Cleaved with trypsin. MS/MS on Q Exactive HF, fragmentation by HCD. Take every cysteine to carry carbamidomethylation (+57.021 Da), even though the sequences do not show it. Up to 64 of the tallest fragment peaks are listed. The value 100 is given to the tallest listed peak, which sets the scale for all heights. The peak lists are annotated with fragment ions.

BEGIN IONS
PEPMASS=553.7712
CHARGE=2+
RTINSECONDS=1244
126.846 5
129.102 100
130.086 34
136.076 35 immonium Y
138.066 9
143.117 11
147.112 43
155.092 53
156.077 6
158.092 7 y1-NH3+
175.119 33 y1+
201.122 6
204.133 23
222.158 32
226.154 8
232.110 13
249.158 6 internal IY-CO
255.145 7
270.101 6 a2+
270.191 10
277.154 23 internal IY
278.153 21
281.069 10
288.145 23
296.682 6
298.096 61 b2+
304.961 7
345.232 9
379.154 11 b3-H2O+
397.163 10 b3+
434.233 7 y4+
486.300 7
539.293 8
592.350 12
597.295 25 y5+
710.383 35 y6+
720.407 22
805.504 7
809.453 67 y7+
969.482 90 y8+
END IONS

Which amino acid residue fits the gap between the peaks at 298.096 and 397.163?
Subtraction gives 99.067, which matches the residue mass of valine (V) (99.068).

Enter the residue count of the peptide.
Residue count: 9.

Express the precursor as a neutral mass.
1105.528 Da, i.e. (m/z − 1.00728) × 2.

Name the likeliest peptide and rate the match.
HCVIYSTAR
Probability correct: 99%
Competing matches: n/a

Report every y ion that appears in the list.
y1, y4, y5, y6, y7 and y8.

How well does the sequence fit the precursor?
By calculation the m/z is 553.7742, which means an error of -5.4 ppm.